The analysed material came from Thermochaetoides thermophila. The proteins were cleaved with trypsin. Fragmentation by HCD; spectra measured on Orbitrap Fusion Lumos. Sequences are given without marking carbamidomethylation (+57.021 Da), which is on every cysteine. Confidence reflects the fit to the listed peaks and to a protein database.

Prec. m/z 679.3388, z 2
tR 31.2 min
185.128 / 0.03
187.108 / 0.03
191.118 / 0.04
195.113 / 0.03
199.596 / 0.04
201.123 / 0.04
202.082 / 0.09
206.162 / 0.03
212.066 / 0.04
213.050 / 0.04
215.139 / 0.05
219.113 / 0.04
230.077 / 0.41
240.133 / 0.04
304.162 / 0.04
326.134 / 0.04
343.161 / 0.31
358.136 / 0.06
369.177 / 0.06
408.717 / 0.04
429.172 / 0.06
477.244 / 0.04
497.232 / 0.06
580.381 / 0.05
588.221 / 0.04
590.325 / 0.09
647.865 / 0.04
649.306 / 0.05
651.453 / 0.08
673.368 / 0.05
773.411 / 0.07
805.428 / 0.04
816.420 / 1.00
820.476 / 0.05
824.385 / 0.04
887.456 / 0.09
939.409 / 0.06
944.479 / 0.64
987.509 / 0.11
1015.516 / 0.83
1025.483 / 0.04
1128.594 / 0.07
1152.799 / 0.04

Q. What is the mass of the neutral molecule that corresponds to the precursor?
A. It comes to 1356.663 Da, via (m/z − 1.00728) × 2.

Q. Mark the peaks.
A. y5 477.24, y6 +L 590.33, y8 +PE 816.42, y8 2+ 408.72, y9 +A 887.46, y10 +G 944.48, y11 +A 1015.52, y12 +I 1128.59, b2 +ND 230.08, b3 +I 343.16, b11 1025.48, b2-H2O 212.07, b2-NH3 213.05, b3-NH3 326.13, a2 202.08, int. IA 185.13

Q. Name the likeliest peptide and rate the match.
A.
1. NDIAGAPELGSTGR, confident, 99%

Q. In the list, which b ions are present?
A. b2, b3 and b11.

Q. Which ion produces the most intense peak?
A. The signal at m/z 816.420 corresponds to y8, namely the last 8 residues (PELGSTGR), charge 1+.

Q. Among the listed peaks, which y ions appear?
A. y5, y6, y8, y9, y10, y11 and y12.

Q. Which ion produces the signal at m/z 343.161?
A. Ion: b3. m/z: 343.161. Corresponds to the first 3 residues (NDI), charge 1+.